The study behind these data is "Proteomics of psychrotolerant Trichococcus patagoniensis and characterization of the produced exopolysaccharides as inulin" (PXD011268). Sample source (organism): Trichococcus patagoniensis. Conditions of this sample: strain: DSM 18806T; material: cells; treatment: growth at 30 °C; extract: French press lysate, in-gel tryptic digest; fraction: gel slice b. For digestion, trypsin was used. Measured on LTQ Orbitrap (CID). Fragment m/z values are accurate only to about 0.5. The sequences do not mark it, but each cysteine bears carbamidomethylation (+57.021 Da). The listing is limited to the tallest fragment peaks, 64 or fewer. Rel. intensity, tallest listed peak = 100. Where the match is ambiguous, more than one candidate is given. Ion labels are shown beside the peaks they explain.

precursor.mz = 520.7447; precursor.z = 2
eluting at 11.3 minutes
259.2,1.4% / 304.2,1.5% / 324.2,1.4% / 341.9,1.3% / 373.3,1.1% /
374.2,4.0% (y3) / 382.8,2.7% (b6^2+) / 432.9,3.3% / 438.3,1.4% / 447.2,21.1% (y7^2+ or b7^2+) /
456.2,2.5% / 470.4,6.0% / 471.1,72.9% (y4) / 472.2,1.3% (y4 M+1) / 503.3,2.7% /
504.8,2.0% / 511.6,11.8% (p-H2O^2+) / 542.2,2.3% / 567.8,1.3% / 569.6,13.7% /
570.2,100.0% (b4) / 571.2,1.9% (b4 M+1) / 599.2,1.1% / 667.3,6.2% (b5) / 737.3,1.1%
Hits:
#1 FREHPPEE [0.99]
PTMs: none; Chemical formula: C46H65N13O15; Monoisotopic mass: 1039.4723 Da; Explained intensity: 83%; Backbone bonds with an ion: 3 of 7; From protein: D-aspartate ligase (C8U37_101106, A0A2T5IR18); Location: 398-405; Taxon: Trichococcus patagoniensis